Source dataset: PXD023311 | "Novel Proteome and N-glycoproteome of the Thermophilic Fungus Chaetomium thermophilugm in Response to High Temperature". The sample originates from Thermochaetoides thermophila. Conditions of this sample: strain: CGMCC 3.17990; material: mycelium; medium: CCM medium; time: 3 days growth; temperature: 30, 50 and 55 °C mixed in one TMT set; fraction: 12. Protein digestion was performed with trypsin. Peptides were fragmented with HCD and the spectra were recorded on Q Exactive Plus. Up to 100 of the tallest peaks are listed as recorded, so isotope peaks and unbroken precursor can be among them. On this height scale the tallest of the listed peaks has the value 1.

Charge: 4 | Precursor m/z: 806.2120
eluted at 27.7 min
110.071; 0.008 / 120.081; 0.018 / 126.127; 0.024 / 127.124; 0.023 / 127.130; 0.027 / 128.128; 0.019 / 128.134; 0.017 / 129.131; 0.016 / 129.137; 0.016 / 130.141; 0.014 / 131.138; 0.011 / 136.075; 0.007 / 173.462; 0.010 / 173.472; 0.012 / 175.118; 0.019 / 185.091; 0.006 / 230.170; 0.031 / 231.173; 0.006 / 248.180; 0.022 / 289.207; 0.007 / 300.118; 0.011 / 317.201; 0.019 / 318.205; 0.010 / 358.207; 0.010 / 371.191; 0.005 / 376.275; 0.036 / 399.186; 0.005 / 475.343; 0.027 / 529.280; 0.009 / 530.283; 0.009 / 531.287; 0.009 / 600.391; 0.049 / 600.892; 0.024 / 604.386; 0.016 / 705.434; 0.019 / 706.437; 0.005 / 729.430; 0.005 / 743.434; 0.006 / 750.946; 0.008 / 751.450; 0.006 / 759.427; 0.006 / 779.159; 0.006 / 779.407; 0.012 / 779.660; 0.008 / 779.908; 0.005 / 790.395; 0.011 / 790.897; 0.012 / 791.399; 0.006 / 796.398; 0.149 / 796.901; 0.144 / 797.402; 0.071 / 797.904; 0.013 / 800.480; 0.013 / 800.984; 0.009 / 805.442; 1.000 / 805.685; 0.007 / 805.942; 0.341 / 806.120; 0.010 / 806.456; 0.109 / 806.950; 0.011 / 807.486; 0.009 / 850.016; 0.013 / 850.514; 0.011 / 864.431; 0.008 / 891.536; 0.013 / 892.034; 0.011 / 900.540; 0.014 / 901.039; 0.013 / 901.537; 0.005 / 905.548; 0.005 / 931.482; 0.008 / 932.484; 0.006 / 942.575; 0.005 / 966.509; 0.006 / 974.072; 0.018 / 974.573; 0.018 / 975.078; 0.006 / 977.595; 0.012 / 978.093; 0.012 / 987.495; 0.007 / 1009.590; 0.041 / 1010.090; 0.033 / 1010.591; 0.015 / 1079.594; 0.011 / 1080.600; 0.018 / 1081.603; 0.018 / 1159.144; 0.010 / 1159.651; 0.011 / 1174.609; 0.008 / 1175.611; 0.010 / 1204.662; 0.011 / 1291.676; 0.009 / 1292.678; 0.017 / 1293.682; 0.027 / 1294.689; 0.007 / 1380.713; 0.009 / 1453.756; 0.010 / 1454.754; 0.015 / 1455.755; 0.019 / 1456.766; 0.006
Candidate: [+229.1629]-IETGVLK[+229.1629]PGM[+15.9949]VVTFAPSN[+0.9840]VTTEVK[+229.1629] [95%]
Modifications: a TMT 6/10/11-plex tag on the N-terminus, a TMT 6/10/11-plex tag on K7, oxidation on M10, deamidation on N18 and a TMT 6/10/11-plex tag on K24
Matched intensity: 23%
Bonds covered: 13 of 23
Source protein: Elongation factor 1-alpha (CTHT_0012210, G0S136)
Location: 266-289
Organism: Chaetomium thermophilum
Labelled peaks: 376.275 y1, 475.343 y2, 604.386 y3, 705.434 y4, 905.548 y6, 1204.662 y9, 729.430 b5, 600.391 b7^2, 750.946 b10^2, 800.480 b11^2, 850.016 b12^2, 900.540 b13^2, 974.072 b14^2, 1009.590 b15^2, 1159.144 b18^2, 891.536 b13-H2O^2, 300.118 int. PSN[+0.9840], 399.186 int. PSN[+0.9840]V, 120.081 imm(F), 230.170 cleaved tag, 126.127 reporter, 127.124 reporter, 127.130 reporter, 128.128 reporter, 128.134 reporter, 129.131 reporter, 129.137 reporter, 130.141 reporter, 131.138 reporter, 231.173 cleaved tag M+1, 600.892 b7^2 M+1, 706.437 y4 M+1, 751.450 b10^2 M+1, 800.984 b11^2 M+1, 850.514 b12^2 M+1, 892.034 b13-H2O^2 M+1, 901.039 b13^2 M+1, 901.537 b13^2 M+2, 974.573 b14^2 M+1, 975.078 b14^2 M+2, 1010.090 b15^2 M+1, 1010.591 b15^2 M+2, 1159.651 b18^2 M+1